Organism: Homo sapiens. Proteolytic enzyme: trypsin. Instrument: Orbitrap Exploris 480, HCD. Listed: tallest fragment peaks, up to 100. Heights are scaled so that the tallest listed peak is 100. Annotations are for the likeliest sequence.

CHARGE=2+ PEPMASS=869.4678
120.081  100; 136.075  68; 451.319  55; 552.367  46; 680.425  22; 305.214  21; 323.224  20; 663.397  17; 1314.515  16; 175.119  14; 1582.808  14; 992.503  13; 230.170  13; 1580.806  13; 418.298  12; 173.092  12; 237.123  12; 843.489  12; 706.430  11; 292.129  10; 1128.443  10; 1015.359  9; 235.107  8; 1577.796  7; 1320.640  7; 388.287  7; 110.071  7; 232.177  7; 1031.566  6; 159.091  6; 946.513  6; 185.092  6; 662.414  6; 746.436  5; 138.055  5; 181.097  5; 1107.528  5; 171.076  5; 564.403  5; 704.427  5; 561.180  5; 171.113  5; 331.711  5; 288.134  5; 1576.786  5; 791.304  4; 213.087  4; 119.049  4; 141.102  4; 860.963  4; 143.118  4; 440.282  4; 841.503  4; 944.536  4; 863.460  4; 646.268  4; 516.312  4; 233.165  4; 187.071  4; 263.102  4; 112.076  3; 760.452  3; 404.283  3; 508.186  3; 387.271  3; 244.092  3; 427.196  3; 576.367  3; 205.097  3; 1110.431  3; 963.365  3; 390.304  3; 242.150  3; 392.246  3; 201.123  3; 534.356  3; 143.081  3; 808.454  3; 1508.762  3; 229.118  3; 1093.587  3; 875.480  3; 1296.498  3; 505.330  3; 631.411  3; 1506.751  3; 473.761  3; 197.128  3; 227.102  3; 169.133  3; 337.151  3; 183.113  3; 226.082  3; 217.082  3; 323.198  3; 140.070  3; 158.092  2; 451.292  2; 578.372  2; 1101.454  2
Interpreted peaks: y(1) at 175.119; y(3) at 387.271; y(4) at 516.312; y(7) at 863.460; y(8) at 992.503; y(9) at 1107.528; y(11) at 1320.640; b(1) at 418.298; b(3) at 631.411; b(4) at 746.436; b(5) at 875.480; b(6) at 946.513; b(7) at 1093.587; y(1)-NH3 at 158.092; a(1) at 390.304; parent-NH3++ at 860.963; imm F at 120.081; intact tag at 305.214
Match: [+304.2071]-LNVDEAFEQ[+0.9840]LVR [90%]
Molecular formula: C71[13C]7H125N17[15N]2O25
Theoretical neutral mass: 1736.9270 Da
Precursor error: -3.4 ppm
Share of listed intensity explained: 26%
Cleavages seen: 9 of 11
From protein: Ras-related protein R-Ras (RRAS, P10301)
Protein positions: 177-188
Measured neutral mass: 1736.921 Da
Order not shown by the fragments: N2-V3, L10-V11